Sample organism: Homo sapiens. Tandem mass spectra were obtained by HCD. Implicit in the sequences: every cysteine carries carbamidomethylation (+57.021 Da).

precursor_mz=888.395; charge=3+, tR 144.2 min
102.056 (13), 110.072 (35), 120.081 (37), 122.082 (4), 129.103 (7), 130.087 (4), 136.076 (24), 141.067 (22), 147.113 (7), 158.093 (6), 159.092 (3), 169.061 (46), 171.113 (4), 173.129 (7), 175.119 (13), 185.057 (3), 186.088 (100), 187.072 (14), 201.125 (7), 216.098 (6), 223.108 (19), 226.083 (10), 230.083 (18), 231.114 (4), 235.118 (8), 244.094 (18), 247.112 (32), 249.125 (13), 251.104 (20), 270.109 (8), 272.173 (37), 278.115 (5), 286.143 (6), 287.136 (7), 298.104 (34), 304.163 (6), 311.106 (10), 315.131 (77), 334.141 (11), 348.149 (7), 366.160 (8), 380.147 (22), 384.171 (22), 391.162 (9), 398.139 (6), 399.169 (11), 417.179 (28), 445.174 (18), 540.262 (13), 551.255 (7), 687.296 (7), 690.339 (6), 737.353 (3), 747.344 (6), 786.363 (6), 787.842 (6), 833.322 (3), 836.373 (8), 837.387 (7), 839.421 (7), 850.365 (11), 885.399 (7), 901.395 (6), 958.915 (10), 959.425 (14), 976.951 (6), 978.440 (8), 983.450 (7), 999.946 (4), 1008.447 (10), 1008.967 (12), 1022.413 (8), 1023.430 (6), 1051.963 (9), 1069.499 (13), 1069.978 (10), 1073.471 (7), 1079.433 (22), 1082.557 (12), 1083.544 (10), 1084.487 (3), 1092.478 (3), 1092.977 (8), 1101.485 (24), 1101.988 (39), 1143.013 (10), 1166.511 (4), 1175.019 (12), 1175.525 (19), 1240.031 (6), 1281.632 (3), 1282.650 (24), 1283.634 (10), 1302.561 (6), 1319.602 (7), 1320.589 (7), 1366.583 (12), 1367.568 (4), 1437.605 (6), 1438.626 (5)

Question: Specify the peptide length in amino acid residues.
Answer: Peptide length = 25 residues.

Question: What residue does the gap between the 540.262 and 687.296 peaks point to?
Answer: Gap of 147.034 observed, consistent with residue mass 147.035 for methionine (M) with oxidation.

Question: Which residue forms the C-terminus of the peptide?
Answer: That is methionine (M).

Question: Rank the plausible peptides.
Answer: ANEFGEVDLNHASSLGGDYM[Oxidation]GVHPM
Posterior probability: 99%

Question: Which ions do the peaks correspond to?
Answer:
* 102.056 = imm. E
* 110.072 = imm. H
* 120.081 = imm. F
* 136.076 = imm. Y
* 158.093 = a2
* 169.061 = b2-NH3
* 171.113 = internal LG
* 173.129 = internal SL-CO
* 186.088 = b2
* 187.072 = internal GE
* 201.125 = internal SL
* 216.098 = internal NE-CO
* 226.083 = internal NE-H2O
* 235.118 = internal HP
* 244.094 = internal NE
* 247.112 = y2
* 286.143 = internal GEV
* 287.136 = a3
* 298.104 = b3-NH3
* 311.106 = internal YM[Oxidation]
* 315.131 = b3
* 334.141 = internal EFG
* 366.160 = y3-H2O
* 384.171 = y3
* 391.162 = internal NEF
* 445.174 = b4-NH3
* 540.262 = y5
* 687.296 = y6
* 786.363 = y7-CH4SO
* 787.842 = y15^2
* 850.365 = y7
* 901.395 = y17^2
* 958.915 = y18^2
* 959.425 = y18^2 iso1
* 999.946 = y19-NH3^2
* 1008.447 = y19^2
* 1022.413 = y9
* 1079.433 = y10
* 1092.478 = y21-H2O^2
* 1092.977 = y21-NH3^2
* 1101.485 = y21^2
* 1101.988 = y21^2 iso1
* 1166.511 = y22-NH3^2
* 1175.019 = y22^2
* 1175.525 = y22^2 iso1
* 1366.583 = y13
* 1437.605 = y14